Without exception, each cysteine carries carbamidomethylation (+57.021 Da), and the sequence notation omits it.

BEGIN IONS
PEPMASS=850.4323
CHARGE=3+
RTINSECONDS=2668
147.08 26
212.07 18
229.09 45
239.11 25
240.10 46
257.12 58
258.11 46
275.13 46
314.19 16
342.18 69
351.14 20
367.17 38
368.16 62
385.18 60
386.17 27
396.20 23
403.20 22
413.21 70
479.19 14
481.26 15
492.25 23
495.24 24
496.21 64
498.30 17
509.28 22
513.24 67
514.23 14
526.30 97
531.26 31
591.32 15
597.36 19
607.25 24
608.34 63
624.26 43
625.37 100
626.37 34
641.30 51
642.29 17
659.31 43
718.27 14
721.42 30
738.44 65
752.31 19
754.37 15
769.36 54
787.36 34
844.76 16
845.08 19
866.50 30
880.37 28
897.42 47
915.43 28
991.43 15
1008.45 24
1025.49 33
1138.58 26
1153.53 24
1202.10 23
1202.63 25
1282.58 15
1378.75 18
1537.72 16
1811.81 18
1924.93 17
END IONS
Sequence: NNLALVIQQQQQQQQQQQQQQ, confident, 99%
Mass error: +0.3 ppm | Cleavages seen: 14 of 20 | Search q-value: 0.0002 | Measured neutral mass: 2548.275 Da
Marked peaks:
147.08 → y1
212.07 → b2-NH3
229.09 → b2
257.12 → y2-H2O
258.11 → y2-NH3
275.13 → y2
314.19 → a3
342.18 → b3
385.18 → y3-H2O
386.17 → y3-NH3
396.20 → b4-NH3
413.21 → b4
498.30 → a5
509.28 → b5-NH3
513.24 → y4-H2O
514.23 → y4-NH3
526.30 → b5
531.26 → y4
608.34 → b6-NH3
625.37 → b6
642.29 → y5-NH3
659.31 → y5
721.42 → b7-NH3
738.44 → b7
787.36 → y6
844.76 → p-NH3³⁺
866.50 → b8
915.43 → y7
1282.58 → y10-NH3
1378.75 → b12
1811.81 → y14
1924.93 → y15

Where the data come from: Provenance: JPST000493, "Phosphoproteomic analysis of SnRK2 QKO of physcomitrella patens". Experimental condition: organism: Physcomitrella patens. The peptides result from digestion with trypsin. The instrument was TripleTOF 5600.